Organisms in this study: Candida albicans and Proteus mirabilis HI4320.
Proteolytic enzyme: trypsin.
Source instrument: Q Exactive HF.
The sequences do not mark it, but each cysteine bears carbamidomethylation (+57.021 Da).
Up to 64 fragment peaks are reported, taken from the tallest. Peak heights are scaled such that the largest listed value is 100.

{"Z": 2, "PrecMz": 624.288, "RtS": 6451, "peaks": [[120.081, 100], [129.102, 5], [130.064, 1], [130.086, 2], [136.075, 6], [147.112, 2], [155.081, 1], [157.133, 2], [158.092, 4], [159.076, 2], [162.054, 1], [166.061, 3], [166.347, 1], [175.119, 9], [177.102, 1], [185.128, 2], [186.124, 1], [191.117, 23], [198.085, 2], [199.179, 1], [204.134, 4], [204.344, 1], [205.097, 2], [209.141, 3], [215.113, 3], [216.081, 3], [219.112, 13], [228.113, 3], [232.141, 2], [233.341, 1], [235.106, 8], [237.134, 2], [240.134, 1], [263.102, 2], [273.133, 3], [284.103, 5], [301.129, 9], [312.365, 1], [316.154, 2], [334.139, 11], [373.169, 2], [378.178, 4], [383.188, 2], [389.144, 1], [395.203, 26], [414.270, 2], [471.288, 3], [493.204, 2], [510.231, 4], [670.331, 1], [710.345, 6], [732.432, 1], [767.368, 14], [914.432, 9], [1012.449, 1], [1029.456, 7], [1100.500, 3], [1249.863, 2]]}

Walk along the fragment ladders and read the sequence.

A neutral mass of 1246.561 Da follows from the precursor at m/z 624.288 with charge 2+.

y ions in order from the C-terminus, measured from water plus a proton (19.018):
y1 175.119: +156.101 = R
y2 232.141: +57.022 = G
y3 395.203: +163.062 = Y
y4 510.231: +115.028 = D
y6 710.345: +200.114 = possibly L/I + S, or T + V
y7 767.368: +57.023 = G
y8 914.432: +147.064 = F
y9 1029.456: +115.024 = D
y10 1100.500: +71.044 = A
Last y -> MH+ (whole peptide): 147.07 = F

b ladder, starting at 1.007 for a proton, read from the N-terminus:
b2 219.112: +218.105 = possibly A + F
b3 334.139: +115.027 = D

Putting the steps together: FADFG[gap 200.114]DYGR. This is not a full sequence.

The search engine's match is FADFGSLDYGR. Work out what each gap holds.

200.114 = SL (calculated 200.116)
Calculated mass 1246.562 Da; observed 1246.561 Da.

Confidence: very strong
What each peak is: 175.119 = y1 | 232.141 = y2 | 395.203 = y3 | 510.231 = y4 | 710.345 = y6 | 767.368 = y7 | 914.432 = y8 | 1029.456 = y9 | 1100.500 = y10 | 219.112 = b2 | 334.139 = b3 | 158.092 = y1-NH3 | 215.113 = y2-NH3 | 378.178 = y3-NH3 | 493.204 = y4-NH3 | 191.117 = a2 | 177.102 = int FG-CO | 205.097 = int FG | 235.106 = int DF-CO | 263.102 = int DF | 373.169 = int GSLD | 120.081 = imm(F) | 136.075 = imm(Y)